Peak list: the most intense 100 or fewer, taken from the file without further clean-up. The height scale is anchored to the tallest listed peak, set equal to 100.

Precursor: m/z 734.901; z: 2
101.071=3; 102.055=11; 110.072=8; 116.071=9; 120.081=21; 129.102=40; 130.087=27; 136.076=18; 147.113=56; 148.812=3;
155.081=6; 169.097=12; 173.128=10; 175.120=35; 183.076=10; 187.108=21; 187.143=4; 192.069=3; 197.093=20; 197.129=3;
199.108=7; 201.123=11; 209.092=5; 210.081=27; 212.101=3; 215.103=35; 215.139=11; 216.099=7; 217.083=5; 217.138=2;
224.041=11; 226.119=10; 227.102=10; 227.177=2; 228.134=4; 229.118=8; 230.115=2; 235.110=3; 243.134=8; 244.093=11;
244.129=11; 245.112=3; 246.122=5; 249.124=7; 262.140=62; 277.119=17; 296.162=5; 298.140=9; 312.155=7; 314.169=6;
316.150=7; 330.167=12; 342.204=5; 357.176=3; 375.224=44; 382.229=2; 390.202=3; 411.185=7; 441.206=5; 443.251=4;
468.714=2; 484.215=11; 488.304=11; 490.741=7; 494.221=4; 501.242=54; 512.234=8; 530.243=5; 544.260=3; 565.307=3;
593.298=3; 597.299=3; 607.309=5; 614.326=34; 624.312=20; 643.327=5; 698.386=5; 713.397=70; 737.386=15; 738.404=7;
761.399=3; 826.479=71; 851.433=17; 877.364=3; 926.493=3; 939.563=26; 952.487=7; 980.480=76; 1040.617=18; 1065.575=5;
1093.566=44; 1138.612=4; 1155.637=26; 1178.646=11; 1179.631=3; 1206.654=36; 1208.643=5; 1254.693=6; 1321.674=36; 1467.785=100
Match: E(me)AVDTLIVIPNDR
Confidence: 0.90
Could also be: none close
Mods: methylation on E1; Chemical formula: C64H109N17O22; Monoisotopic mass: 1467.7933 Da; Matched intensity: 35%; Bonds covered: 9 of 12; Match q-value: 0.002; From protein: Cell division protein FtsZ (ftsZ, P17865); Residues: 156-168; Order not shown by the fragments: E1-A2, P10-D12
Peak identities:
116.071 a1
175.120 y1
187.108 a2
197.093 b2-H2O
215.103 b2
296.162 b3-H2O
298.140 internal-VDT-H2O
312.155 internal-DTL-H2O
314.169 b3
316.150 internal-VDT
330.167 internal-DTL
411.185 b4-H2O
443.251 internal-DTLI
484.215 y4-NH3
501.242 y4
512.234 b5-H2O
530.243 b5
597.299 y5-NH3
614.326 y5
643.327 b6
713.397 y6
738.404 b7-H2O
826.479 y7
939.563 y8
1040.617 y9
1138.612 y10-NH3
1155.637 y10
1254.693 y11

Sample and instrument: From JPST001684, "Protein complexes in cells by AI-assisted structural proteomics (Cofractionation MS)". Taxonomy: Bacillus subtilis subsp. subtilis str. 168. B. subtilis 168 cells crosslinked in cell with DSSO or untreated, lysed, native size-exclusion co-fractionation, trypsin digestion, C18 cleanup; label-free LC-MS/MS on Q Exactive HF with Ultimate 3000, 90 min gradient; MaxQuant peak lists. Sample details: strain: 168. Proteolytic enzyme: trypsin.